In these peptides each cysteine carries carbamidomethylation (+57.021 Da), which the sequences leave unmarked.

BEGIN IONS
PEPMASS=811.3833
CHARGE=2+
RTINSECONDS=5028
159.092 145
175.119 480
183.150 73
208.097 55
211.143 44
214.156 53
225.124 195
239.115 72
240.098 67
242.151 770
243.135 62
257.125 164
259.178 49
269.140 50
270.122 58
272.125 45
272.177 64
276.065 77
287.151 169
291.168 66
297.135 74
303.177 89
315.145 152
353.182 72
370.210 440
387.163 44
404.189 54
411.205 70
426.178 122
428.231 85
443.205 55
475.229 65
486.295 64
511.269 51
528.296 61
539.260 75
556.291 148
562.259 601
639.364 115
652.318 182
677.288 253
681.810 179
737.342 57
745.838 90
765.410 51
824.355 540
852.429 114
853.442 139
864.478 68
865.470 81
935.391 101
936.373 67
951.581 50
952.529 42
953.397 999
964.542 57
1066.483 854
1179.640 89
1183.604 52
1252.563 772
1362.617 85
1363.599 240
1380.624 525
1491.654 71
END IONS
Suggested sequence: IQQWIEFDSANDR [almost certain, 99%]
Theoretical neutral mass: 1620.7532 Da
Precursor error: -0.7 ppm
Matched intensity: 79%
Neutral mass: 1620.752 Da
Assigned peaks: 953.397 -> y8; 1066.483 -> y9; 1252.563 -> y10; 242.151 -> b2; 562.259 -> y5; 824.355 -> y7; 1380.624 -> y11; 175.119 -> y1; 370.210 -> b3; 677.288 -> y6; 1363.599 -> y11-NH3; 225.124 -> b2-NH3; 681.810 -> y11-H2O^2+; 287.151 -> int(QW-CO); 257.125 -> int(QQ); 315.145 -> int(QW); 556.291 -> b4; 159.092 -> Imm-W; 935.391 -> y8-H2O; 745.838 -> y12-H2O^2+; 428.231 -> int(QWI); 1362.617 -> y11-H2O; 539.260 -> b4-NH3; 353.182 -> b3-NH3; 1491.654 -> y12-NH3; 936.373 -> y8-NH3; 475.229 -> y4; 243.135 -> int(IE); 528.296 -> a4; 443.205 -> int(QQW); 404.189 -> y3; 214.156 -> a2; 387.163 -> y3-NH3

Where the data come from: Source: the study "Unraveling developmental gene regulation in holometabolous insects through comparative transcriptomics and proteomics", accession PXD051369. The sample was prepared from Bombyx mori. Sample conditions: material: whole animal; time: pupa, day 3 post-pupation; stage: pupa. The proteins had been digested by trypsin. Fragmentation was carried out by HCD, with Orbitrap Exploris 480 as the instrument.